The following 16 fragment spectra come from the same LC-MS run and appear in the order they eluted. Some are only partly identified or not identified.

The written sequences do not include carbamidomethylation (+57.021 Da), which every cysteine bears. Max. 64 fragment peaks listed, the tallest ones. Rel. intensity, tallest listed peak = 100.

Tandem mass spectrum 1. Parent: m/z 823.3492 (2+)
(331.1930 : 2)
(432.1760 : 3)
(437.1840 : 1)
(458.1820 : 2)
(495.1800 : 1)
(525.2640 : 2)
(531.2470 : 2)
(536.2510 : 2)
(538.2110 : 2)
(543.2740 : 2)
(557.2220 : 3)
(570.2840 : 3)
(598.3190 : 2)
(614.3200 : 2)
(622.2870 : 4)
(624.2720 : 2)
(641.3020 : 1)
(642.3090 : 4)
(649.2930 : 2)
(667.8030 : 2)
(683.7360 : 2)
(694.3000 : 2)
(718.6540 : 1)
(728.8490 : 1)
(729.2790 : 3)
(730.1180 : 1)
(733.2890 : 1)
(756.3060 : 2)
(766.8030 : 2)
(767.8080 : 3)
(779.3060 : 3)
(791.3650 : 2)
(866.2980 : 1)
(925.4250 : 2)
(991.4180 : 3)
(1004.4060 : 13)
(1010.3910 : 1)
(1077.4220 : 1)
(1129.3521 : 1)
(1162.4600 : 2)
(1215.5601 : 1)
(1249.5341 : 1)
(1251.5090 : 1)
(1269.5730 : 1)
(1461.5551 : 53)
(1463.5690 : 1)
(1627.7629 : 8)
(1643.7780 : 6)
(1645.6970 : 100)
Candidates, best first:
1. IAPDSSAPEGCDDSPK (confidence 85%)
Protein: Cell wall mannoprotein PIR1-like C-terminal domain-containing protein (PDIGIT_LOCUS14447, A0A9W4XRT4)
Location: 26-41
Stretches of unproven order: P3-S5, P8-G10, C11-D13, S14-K16
Peak assignments:
331.1930,y3+
458.1820,int(PDSSA)
538.2110,y10++
642.3090,b7+
766.8030,y15++
925.4250,b10+
1004.4060,y9+
1162.4600,y11+
1461.5551,y14+

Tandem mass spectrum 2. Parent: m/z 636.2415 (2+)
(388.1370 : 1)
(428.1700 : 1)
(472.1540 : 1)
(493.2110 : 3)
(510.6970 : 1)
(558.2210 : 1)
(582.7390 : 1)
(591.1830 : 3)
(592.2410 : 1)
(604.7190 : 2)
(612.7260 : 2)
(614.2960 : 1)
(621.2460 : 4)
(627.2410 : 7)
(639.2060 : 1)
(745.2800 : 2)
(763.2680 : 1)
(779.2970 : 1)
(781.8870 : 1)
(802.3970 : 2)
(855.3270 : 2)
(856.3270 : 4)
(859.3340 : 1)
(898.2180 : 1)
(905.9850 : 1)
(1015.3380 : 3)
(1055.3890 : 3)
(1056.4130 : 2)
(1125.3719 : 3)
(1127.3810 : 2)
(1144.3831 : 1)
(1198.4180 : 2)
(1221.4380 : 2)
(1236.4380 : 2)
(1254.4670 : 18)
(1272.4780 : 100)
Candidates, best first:
1. SEAEPVIGCEK and an iron(III) ion in place of three protons (+52.911 Da), position not fixed by the fragments (confidence 40%)
Peak assignments:
493.2110,y4+
627.2410,p-H2O++
802.3970,y7+
1055.3890,y9+
1125.3719,b10+

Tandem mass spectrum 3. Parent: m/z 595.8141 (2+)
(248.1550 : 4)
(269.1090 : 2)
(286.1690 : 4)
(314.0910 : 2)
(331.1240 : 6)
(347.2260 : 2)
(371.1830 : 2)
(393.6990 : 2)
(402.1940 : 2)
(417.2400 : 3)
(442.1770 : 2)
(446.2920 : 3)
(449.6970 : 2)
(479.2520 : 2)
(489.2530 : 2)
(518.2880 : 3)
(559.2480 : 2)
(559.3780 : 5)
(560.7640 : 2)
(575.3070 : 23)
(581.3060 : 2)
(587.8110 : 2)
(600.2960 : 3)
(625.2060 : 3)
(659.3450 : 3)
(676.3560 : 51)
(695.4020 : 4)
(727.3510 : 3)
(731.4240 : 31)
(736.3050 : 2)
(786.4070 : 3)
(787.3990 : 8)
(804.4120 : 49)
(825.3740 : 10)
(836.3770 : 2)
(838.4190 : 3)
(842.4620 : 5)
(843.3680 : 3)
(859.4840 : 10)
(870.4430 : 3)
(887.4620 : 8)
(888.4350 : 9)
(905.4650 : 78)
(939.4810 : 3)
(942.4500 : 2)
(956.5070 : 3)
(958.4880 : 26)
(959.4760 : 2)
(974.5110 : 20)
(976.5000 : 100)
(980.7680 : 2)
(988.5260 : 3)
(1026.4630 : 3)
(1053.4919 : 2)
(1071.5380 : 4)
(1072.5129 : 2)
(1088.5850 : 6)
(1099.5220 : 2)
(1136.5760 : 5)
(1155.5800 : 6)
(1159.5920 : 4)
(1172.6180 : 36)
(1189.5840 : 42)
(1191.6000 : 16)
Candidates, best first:
1. TLATQTGTLER (confidence 99%)
Protein: Coronin (PDIGIT_LOCUS10361, A0A9W4XX81)
Location: 558-568
Stretches of unproven order: T1-L2, L9-R11
Peak assignments:
286.1690,b3+
393.6990,y7-H2O++
402.1940,int(ATQT)
417.2400,y3+
518.2880,y4+
575.3070,y5+
676.3560,y6+
786.4070,y7-H2O+
787.3990,y7-NH3+
804.4120,y7+
870.4430,b9-NH3+
887.4620,y8-H2O+
888.4350,y8-NH3+
905.4650,y8+
958.4880,y9-H2O+
959.4760,y9-NH3+
976.5000,y9+

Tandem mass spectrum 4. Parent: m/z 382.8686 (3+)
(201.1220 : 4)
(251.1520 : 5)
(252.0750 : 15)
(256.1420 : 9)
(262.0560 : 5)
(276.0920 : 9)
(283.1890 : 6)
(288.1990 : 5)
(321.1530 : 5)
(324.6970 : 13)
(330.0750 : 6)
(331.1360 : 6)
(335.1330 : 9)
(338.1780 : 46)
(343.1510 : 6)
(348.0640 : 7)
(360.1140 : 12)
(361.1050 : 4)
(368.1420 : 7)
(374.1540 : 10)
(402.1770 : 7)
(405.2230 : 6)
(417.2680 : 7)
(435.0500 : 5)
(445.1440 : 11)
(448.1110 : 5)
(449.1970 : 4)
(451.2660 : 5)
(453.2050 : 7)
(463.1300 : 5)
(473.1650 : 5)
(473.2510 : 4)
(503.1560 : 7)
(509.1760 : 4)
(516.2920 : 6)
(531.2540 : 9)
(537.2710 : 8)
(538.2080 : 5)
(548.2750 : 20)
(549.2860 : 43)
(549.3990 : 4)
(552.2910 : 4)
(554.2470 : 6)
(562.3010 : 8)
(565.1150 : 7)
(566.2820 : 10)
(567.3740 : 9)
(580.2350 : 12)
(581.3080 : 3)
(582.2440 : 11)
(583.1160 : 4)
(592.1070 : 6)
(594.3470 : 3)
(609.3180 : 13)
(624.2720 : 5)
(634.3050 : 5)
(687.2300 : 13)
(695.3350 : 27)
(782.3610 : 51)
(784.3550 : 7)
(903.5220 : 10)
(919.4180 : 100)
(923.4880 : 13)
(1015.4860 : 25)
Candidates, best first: unassigned

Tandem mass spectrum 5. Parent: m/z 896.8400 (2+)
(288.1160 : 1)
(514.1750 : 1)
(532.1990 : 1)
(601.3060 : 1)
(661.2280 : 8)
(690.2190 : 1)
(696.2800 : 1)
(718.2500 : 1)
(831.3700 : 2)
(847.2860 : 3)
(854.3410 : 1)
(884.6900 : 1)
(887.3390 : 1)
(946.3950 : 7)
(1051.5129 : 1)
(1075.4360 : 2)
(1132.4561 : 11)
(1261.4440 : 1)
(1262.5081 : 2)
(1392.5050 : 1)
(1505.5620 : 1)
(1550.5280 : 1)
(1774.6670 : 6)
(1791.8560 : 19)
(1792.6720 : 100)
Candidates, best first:
1. SAEDEEGEDDDEDLPK (confidence 90%)
Protein: Kinase (PDIGIT_LOCUS1936, A0A9W4XHN9)
Location: 278-293
Stretches of unproven order: S1-E3, D4-E6, D10-K16
Peak assignments:
288.1160,b3+
514.1750,b5-H2O+
661.2280,b6+
718.2500,b7+
831.3700,y7+
847.2860,b8+
946.3950,y8+
1075.4360,y9+
1132.4561,y10+
1505.5620,y13+
1792.6720,p+

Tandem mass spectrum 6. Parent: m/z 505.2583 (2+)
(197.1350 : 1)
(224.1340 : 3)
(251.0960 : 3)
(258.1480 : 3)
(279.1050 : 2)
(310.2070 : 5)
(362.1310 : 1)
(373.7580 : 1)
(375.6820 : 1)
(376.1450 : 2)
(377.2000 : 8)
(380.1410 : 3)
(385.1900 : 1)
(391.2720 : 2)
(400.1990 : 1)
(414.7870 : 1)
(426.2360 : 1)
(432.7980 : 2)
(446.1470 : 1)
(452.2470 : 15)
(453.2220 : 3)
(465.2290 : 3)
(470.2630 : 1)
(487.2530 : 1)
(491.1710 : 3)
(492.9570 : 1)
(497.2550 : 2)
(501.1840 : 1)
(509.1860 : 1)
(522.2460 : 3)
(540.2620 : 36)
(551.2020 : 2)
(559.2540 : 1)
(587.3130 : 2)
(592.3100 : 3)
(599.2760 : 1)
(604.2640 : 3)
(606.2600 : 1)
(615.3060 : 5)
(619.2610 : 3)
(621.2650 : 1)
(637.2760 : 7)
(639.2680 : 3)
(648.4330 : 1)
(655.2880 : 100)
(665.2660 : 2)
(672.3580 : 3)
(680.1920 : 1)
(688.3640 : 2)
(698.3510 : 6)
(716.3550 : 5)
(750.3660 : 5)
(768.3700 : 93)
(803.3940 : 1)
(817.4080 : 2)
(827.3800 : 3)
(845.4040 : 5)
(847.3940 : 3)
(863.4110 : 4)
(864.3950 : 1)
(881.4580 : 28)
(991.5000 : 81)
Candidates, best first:
1. QLIDYTEK (confidence 99%)
Protein: NADH:ubiquinone reductase (non-electrogenic) (PDIGIT_LOCUS5317, A0A9W4UAD3)
Location: 361-368
Stretches of unproven order: T6-E7
Peak assignments:
224.1340,b2-H2O+
362.1310,int(DYT-H2O)
375.6820,y6-H2O++
377.2000,y3+
380.1410,int(DYT)
452.2470,b4-H2O+
509.1860,int(DYTE)
522.2460,y4-H2O+
540.2620,y4+
615.3060,b5-H2O+
637.2760,y5-H2O+
655.2880,y5+
716.3550,b6-H2O+
750.3660,y6-H2O+
768.3700,y6+
845.4040,b7-H2O+
863.4110,b7+
881.4580,y7+

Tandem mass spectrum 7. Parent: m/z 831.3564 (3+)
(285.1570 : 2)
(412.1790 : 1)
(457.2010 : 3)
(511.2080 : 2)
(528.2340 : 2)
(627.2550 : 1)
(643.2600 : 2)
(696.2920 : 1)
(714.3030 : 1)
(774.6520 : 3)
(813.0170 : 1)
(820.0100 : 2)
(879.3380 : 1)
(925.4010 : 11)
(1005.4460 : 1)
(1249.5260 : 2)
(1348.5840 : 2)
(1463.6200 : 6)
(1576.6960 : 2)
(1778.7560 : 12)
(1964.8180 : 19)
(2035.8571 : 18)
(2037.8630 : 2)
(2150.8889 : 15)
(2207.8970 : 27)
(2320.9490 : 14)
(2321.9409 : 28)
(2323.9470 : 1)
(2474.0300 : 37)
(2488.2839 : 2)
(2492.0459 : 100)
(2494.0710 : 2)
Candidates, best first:
1. GLNGDADADSLDVDEDREEAETR (confidence 99%)
Protein: RNA polymerase II degradation factor 1 (PDIGIT_LOCUS13445, A0A9W4UQK3)
Location: 418-440
Stretches of unproven order: G1-L2, D9-S10, D14-E15, D16-R23
Peak assignments:
285.1570,b3+
457.2010,b5+
511.2080,b6-NH3+
528.2340,b6+
643.2600,b7+
696.2920,b8-H2O+
714.3030,b8+
774.6520,y21+++
925.4010,y16++
1005.4460,y8+
1249.5260,y10+
1348.5840,y11+
1463.6200,y12+
1576.6960,y13+
1778.7560,y15+
1964.8180,y17+
2035.8571,y18+
2150.8889,y19+
2207.8970,y20+
2321.9409,y21+
2492.0459,p+

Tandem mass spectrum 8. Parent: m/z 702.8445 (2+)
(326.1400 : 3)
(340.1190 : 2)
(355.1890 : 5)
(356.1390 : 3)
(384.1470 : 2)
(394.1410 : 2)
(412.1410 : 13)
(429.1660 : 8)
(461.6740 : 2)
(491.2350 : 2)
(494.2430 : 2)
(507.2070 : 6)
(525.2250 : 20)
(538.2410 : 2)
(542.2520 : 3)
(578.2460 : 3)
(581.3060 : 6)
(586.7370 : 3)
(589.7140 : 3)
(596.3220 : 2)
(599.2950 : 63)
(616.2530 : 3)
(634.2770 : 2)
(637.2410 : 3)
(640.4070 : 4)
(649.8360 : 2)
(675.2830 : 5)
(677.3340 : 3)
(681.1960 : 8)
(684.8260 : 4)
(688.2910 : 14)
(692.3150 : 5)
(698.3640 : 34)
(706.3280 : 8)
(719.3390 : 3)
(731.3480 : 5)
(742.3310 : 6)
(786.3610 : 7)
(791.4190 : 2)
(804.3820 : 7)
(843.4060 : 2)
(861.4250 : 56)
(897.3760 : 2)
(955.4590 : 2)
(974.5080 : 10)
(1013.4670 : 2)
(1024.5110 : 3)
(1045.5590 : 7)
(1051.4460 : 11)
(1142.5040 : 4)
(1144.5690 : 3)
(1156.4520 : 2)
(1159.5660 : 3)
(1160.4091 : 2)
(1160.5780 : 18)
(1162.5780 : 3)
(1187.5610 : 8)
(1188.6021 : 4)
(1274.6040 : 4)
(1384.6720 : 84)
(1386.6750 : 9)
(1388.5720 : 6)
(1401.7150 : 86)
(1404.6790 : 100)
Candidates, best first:
1. QNDALYVPEEPK as its M+2 isotope (confidence 99%)
Protein: 60S ribosomal protein L7 (PDIGIT_LOCUS13678, A0A9W4UTL5)
Location: 112-123
Stretches of unproven order: P8-K12
Peak assignments:
340.1190,b3-H2O+
355.1890,y3-H2O+
356.1390,int(PEE)
412.1410,b4-NH3+
429.1660,b4+
525.2250,b5-NH3+
542.2520,b5+
599.2950,y5+
688.2910,b6-NH3+
698.3640,y6+
786.3610,b7-H2O+
804.3820,b7+
843.4060,y7-H2O+
861.4250,y7+
974.5080,y8+
1045.5590,y9+
1142.5040,b10-NH3+
1160.5780,y10+
1274.6040,y11+

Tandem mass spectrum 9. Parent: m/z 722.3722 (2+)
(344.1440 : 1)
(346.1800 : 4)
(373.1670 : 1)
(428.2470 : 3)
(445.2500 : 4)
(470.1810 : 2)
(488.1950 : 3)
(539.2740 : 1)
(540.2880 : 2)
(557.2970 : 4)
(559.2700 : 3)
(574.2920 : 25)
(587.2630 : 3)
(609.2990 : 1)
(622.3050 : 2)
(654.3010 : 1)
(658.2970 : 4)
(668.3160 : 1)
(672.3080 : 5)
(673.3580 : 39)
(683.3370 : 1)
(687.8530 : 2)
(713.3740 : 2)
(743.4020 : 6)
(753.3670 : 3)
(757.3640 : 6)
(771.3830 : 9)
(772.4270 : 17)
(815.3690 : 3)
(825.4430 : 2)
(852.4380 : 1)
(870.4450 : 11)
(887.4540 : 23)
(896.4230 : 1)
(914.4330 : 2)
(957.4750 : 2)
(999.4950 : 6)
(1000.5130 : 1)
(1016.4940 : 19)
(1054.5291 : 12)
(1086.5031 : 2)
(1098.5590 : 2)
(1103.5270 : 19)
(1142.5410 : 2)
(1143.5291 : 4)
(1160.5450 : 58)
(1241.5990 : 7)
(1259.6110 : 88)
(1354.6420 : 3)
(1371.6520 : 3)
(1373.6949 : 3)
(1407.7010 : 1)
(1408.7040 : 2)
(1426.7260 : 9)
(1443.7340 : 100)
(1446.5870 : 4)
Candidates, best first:
1. AIVGSEDVVEVNGR (confidence 99%)
Protein: Septin-type G domain-containing protein (PDIGIT_LOCUS3122, A0A9W4U9E9)
Location: 221-234
Stretches of unproven order: A1-I2, N12-R14
Peak assignments:
344.1440,int(EDV)
346.1800,y3+
373.1670,int(VGSE)
428.2470,b5+
445.2500,y4+
539.2740,b6-H2O+
557.2970,b6+
574.2920,y5+
654.3010,b7-H2O+
672.3080,b7+
673.3580,y6+
713.3740,p-H2O++
753.3670,b8-H2O+
771.3830,b8+
772.4270,y7+
852.4380,b9-H2O+
870.4450,b9+
887.4540,y8+
999.4950,b10+
1016.4940,y9+
1086.5031,y10-NH3+
1098.5590,b11+
1103.5270,y10+
1142.5410,y11-H2O+
1143.5291,y11-NH3+
1160.5450,y11+
1241.5990,y12-H2O+
1259.6110,y12+
1443.7340,p+

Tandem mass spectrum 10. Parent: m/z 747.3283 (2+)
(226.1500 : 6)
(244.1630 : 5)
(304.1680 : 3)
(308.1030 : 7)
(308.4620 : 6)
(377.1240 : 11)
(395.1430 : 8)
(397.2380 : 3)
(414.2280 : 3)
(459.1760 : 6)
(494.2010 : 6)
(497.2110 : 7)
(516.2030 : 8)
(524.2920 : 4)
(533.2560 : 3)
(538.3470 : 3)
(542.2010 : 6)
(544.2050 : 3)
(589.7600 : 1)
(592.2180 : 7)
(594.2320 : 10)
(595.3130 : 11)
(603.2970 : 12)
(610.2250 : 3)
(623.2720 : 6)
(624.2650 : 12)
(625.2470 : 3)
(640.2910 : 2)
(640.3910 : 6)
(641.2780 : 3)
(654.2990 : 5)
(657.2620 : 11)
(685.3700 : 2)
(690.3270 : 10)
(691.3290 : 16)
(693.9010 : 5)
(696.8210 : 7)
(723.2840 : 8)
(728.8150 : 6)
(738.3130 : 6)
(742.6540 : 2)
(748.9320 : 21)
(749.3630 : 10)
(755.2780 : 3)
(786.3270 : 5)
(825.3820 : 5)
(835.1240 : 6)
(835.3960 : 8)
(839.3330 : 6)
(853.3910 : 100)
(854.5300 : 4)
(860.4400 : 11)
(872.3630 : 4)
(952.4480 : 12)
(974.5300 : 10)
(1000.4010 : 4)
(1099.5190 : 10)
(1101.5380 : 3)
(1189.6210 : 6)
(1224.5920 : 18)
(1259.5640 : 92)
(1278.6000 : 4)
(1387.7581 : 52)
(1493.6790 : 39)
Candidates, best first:
1. FSCFVYSTEEPK (confidence 99%)
Protein: Mitochondrial intermembrane space import and assembly protein 40 (PDIGIT_LOCUS7166, A0A9W4UG68)
Location: 172-183
Stretches of unproven order: F1-S2, T8-E10, P11-K12
Peak assignments:
244.1630,y2+
308.1030,int(CF)
377.1240,b3-H2O+
395.1430,b3+
494.2010,int(SCFV)
542.2010,b4+
603.2970,y5+
623.2720,b5-H2O+
641.2780,b5+
690.3270,y6+
786.3270,b6-H2O+
835.3960,y7-H2O+
853.3910,y7+
952.4480,y8+
1099.5190,y9+
1259.5640,y10+

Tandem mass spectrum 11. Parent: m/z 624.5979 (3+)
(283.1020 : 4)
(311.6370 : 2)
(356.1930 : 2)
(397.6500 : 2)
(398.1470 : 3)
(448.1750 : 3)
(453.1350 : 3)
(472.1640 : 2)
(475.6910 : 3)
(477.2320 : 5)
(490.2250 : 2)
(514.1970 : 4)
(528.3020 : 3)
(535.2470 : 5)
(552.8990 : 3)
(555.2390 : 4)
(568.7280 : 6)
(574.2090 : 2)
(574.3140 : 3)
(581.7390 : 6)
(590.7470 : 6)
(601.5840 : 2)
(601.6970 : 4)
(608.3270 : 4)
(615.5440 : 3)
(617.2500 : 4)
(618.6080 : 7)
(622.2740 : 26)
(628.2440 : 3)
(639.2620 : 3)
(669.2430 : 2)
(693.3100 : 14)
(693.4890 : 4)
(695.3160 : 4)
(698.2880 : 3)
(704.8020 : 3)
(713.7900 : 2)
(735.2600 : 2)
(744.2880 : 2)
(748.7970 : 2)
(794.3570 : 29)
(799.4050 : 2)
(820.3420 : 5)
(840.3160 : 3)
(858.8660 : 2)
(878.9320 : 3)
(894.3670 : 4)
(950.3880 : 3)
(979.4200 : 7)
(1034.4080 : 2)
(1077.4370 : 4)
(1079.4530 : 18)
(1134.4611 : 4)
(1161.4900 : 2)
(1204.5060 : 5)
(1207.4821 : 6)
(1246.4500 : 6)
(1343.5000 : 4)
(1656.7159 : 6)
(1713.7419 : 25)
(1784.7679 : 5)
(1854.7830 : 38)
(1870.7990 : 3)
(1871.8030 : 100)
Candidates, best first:
1. SAGPSLIDVGQTASSDASR + an iron(III) ion in place of three protons (+52.911 Da) (site open) (confidence 90%)
Protein: Mitochondrial-processing peptidase subunit alpha (PDIGIT_LOCUS3208, A0A9W4XIX5)
Location: 255-273
Peak assignments:
311.6370,y6++
490.2250,y10++
535.2470,y5+
618.6080,p-H2O+++
622.2740,y6+
693.3100,y7+
794.3570,y8+
820.3420,y16-NH3++
950.3880,b10+
1161.4900,b12-H2O+
1246.4500,y12+
1656.7159,y16+
1713.7419,y17+
1784.7679,y18+
1871.8030,p+

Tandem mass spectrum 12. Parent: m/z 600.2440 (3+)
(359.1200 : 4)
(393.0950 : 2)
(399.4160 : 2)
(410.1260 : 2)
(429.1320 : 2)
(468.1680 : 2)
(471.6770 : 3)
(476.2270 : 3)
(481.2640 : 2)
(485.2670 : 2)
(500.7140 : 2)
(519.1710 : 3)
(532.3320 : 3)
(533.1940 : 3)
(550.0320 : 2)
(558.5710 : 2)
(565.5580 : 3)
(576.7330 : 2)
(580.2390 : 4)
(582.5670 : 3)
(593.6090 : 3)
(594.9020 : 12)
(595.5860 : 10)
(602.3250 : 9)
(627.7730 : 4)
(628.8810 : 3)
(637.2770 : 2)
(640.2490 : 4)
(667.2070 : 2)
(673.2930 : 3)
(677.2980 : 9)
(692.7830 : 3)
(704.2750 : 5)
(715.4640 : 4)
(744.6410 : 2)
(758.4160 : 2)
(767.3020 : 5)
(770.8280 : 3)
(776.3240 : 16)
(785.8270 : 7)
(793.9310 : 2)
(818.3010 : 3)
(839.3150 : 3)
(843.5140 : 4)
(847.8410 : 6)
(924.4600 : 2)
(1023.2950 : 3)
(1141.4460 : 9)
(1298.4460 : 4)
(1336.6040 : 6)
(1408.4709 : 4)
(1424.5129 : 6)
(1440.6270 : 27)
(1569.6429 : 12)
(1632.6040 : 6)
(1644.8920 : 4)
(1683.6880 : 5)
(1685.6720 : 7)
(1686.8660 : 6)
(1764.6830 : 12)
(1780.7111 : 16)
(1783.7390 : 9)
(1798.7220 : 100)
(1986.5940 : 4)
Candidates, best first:
1. DNESVLAQEEQELNK and an iron(III) ion in place of three protons (+52.911 Da), position not fixed by the fragments (confidence 90%)
Protein: Isoleucine--tRNA ligase, cytoplasmic (PDIGIT_LOCUS6069, A0A9W4XLL6)
Location: 1081-1095
Peak assignments:
359.1200,b3+
429.1320,b4-NH3+
471.6770,y7++
485.2670,y4-H2O+
627.7730,y10++
677.2980,y11++
776.3240,y13-H2O++
1141.4460,y9+
1408.4709,b12-NH3+
1440.6270,y12+
1569.6429,y13+
1683.6880,y14+

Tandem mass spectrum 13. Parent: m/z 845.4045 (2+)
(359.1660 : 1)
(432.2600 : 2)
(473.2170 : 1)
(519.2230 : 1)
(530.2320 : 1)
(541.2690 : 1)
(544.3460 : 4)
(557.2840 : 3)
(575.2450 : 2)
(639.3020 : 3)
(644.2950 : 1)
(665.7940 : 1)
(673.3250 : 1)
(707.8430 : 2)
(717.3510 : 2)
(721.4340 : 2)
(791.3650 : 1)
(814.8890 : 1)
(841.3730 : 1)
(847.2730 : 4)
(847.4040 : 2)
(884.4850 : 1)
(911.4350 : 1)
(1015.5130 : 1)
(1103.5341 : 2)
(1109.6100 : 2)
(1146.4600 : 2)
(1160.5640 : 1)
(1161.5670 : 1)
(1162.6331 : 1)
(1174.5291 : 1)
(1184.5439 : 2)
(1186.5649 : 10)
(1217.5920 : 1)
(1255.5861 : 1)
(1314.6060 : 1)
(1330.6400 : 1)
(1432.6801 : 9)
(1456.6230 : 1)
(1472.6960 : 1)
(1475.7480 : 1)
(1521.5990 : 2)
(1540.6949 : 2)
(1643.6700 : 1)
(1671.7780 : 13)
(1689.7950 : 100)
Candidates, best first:
1. WATNGGSDDEILANVK (confidence 90%)
Protein: NADH:ubiquinone oxidoreductase intermediate-associated protein 30 domain-containing protein (PDIGIT_LOCUS8911, A0A9W4XPB3)
Location: 260-275
Stretches of unproven order: W1-A2, S7-I11, L12-K16
Peak assignments:
359.1660,b3+
473.2170,b4+
530.2320,b5+
544.3460,y5+
707.8430,y14-H2O++
1103.5341,y10+
1146.4600,b11+
1160.5640,y11+
1161.5670,y11+ 13C
1217.5920,y12+
1314.6060,y13-NH3+
1432.6801,y14+
1689.7950,p+

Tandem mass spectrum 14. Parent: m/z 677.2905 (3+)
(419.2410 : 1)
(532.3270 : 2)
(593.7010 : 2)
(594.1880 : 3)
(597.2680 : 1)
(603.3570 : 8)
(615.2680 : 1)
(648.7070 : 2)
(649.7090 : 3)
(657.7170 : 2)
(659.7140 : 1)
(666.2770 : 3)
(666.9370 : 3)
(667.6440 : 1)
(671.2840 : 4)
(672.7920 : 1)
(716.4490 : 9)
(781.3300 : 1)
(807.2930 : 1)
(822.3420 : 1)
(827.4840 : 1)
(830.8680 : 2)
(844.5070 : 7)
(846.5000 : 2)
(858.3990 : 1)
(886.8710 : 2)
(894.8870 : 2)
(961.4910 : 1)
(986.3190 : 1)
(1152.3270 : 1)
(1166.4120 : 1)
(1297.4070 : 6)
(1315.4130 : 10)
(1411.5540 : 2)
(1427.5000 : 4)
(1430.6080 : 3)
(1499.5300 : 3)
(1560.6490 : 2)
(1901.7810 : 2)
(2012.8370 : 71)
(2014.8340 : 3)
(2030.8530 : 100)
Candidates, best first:
1. QNQVMSDQSDQIALLMR, carrying an iron(III) ion in place of three protons (+52.911 Da) at an undetermined site (confidence 40%)
Peak assignments:
419.2410,y3+
532.3270,y4+
603.3570,y5+
671.2840,p-H2O+++
716.4490,y6+
827.4840,y7-NH3+
844.5070,y7+
1297.4070,b11-NH3+
1427.5000,b12+
1560.6490,y13+
1901.7810,y16+

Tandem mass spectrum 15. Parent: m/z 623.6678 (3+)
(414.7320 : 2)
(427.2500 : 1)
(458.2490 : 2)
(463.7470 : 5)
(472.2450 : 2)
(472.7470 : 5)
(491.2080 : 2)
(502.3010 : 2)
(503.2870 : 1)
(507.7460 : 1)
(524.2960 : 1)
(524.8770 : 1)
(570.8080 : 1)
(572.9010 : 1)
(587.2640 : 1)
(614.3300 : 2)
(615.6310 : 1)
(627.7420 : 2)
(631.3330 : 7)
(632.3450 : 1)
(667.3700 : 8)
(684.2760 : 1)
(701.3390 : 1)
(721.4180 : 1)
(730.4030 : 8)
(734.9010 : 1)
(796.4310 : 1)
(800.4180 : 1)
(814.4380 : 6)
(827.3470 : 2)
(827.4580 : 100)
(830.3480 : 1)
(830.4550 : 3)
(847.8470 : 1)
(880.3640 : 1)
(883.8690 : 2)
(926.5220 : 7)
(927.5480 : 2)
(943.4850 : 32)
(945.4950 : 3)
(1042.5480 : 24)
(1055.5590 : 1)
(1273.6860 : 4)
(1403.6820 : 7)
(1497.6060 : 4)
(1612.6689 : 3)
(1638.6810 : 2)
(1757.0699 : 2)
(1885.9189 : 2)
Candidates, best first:
1. NKPLVDFEVPVEVVER (confidence 90%)
Protein: Endonuclease (PDIGIT_LOCUS7588, A0A9W4UGE3)
Location: 276-291
Stretches of unproven order: N1-D6, V13-R16
Peak assignments:
427.2500,int(VEVV)
472.2450,b8++
491.2080,int(VDFE)
502.3010,y4+
631.3330,y5+
667.3700,b6+
730.4030,y6+
796.4310,b7-H2O+
814.4380,b7+
827.4580,y7+
926.5220,y8+
943.4850,b8+
1042.5480,b9+
1055.5590,y9+

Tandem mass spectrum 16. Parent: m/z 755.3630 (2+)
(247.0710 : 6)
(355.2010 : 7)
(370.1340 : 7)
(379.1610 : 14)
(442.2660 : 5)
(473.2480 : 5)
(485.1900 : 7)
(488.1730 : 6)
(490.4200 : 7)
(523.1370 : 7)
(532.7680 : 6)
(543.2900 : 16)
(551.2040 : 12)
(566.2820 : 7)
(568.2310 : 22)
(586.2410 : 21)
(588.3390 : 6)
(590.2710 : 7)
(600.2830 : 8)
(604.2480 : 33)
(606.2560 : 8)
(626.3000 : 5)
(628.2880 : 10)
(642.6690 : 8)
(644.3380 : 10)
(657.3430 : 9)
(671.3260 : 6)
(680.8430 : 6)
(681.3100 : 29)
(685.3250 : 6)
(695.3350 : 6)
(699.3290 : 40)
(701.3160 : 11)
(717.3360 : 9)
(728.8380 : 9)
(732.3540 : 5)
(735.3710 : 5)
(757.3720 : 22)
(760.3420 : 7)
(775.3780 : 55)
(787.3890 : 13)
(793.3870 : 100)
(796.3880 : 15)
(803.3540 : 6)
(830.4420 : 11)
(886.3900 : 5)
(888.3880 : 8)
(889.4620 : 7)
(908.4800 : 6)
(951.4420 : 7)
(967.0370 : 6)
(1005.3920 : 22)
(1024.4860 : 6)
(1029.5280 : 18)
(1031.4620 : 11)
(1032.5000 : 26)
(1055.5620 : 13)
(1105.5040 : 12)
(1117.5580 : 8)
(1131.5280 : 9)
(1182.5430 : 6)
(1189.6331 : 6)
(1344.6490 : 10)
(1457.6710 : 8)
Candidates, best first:
1. TANDTTIPAFVQTM (confidence 85%)
Protein: AB hydrolase-1 domain-containing protein (PDIGIT_LOCUS2504, A0A9W4XQY7)
Location: 203-216
Stretches of unproven order: T1-T6, P8-F10, Q12-M14
Peak assignments:
379.1610,y3+
485.1900,b5-H2O+
543.2900,int(PAFVQ)
586.2410,b6-H2O+
604.2480,b6+
644.3380,int(PAFVQT)
699.3290,b7-H2O+
717.3360,b7+
775.3780,y7-H2O+
793.3870,y7+
796.3880,b8-H2O+
1032.5000,b10+

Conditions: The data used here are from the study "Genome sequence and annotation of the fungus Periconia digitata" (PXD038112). Sample origin: Periconia digitata. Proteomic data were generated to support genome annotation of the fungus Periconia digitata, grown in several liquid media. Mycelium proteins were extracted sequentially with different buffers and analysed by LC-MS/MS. The proteins had been digested by trypsin. Run on timsTOF Pro.